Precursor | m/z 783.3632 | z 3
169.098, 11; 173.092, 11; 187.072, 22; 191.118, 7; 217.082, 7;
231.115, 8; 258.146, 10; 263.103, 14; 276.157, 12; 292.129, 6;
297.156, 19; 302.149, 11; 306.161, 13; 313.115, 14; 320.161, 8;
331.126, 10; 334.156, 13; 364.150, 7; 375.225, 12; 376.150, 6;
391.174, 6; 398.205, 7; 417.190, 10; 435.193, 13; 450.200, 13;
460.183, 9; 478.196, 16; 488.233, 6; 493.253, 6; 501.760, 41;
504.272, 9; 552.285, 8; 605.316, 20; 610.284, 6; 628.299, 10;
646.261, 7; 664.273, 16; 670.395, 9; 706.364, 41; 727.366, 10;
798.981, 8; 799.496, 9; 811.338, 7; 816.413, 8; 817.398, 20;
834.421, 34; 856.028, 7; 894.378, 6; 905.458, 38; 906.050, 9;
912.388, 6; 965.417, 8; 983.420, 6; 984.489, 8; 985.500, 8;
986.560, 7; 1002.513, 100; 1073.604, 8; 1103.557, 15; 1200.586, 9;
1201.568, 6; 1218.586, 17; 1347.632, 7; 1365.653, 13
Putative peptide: DASGFWFTAFDTPAQTTEVEK
Certainty: 0.99
Modifications: none
Monoisotopic mass: 2347.0645 Da
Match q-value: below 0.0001
Measured neutral mass: 2347.068 Da
Order not fixed by the main ion series: D1-A2, S3-G4, E20-K21
Annotated peaks:
  169.098 internal-PA
  173.092 internal-TA
  187.072 b2
  217.082 internal-DT
  258.146 y2-H2O
  263.103 internal-FD
  276.157 y2
  292.129 internal-SGF
  297.156 internal-PAQ
  302.149 internal-FTA-H2O
  306.161 internal-FW-CO
  313.115 b4-H2O
  320.161 internal-FTA
  331.126 b4
  334.156 internal-FW
  364.150 internal-FDT
  375.225 y3
  398.205 internal-TPAQ
  450.200 a5
  460.183 b5-H2O
  478.196 b5
  493.253 y9-NH3++
  501.760 y9++
  504.272 y4
  552.285 y10++
  605.316 y5
  628.299 internal-PAQTTE
  646.261 b6-H2O
  664.273 b6
  706.364 y6
  811.338 b7
  816.413 y7-H2O
  817.398 y7-NH3
  834.421 y7
  894.378 b8-H2O
  905.458 y8
  912.388 b8
  965.417 b9-H2O
  983.420 b9
  1002.513 y9
  1103.557 y10
  1200.586 y11-H2O
  1201.568 y11-NH3
  1218.586 y11
  1347.632 y12-H2O
  1365.653 y12

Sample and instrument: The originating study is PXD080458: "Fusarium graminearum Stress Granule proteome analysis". The sample analysed here came from Fusarium graminearum. The sample: extract: stress granule-enriched fraction. The sample was digested using trypsin. Instrument = Q Exactive.